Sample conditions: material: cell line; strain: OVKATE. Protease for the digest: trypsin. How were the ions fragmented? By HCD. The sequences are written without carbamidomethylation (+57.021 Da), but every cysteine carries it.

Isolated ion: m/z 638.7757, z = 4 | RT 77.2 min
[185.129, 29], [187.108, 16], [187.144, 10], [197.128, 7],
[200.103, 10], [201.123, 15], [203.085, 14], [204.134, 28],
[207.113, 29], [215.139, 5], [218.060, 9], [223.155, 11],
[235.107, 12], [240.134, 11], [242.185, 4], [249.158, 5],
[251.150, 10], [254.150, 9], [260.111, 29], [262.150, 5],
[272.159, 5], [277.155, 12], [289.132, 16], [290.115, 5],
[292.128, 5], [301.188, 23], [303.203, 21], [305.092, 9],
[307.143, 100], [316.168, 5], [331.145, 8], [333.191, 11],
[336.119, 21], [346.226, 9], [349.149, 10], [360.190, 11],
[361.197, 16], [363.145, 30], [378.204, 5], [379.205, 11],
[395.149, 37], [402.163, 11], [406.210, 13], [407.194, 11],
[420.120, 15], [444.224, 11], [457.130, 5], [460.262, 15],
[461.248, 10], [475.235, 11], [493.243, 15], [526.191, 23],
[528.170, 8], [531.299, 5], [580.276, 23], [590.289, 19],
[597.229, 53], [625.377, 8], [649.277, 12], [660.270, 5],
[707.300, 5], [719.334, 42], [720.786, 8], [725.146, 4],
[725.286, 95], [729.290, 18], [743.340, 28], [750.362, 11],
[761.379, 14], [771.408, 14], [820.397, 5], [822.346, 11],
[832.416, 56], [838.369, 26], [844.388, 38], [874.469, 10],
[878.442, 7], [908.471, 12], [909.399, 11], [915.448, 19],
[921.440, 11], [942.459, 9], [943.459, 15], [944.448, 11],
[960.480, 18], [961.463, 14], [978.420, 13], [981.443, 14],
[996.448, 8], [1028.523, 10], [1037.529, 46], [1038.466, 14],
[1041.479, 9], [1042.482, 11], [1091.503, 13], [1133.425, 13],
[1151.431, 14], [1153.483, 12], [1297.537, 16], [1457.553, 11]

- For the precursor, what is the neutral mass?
  2551.074 Da, calculated as (m/z − 1.00728) × 4.

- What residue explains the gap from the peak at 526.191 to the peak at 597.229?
  The gap amounts to 71.038; the matching residue is alanine (A) at residue mass 71.037.

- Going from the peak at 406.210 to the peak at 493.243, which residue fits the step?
  Here the gap is 87.033, a match for serine (S) with its residue mass of 87.032.

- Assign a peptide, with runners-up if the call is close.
  PCHMAQLASVCGSDGHTYSSVCK (confidence 99%)

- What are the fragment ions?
  307.143 y2, 725.286 b6, 597.229 b5, 844.388 y7, 395.149 b3, 363.145 b6++, 743.340 y6, 838.369 b7, 580.276 y5, 526.191 b4, 729.290 y13++, 1297.537 y12, 289.132 y2-H2O, 420.120 int(CGSD), 493.243 y4, 1038.466 y9, 981.443 y8, 406.210 y3, 978.420 y18++, 649.277 y12++, 1153.483 y10, 822.346 y15++, 909.399 b8, 475.235 y4-H2O, 444.224 int(MAQL), 254.150 int(LAS-H2O), 305.092 int(CGS), 720.786 y13-NH3++, 996.448 b9, 331.145 int(MAQ), 272.159 int(LAS), 290.115 y2-NH3

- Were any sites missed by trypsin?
  It has none.

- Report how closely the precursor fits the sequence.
  Calculation gives m/z 638.7751, hence an error of +1.0 ppm.

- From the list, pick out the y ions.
  y2, y3, y4, y5, y6, y7, y8, y9, y10, y12, y13, y15 and y18.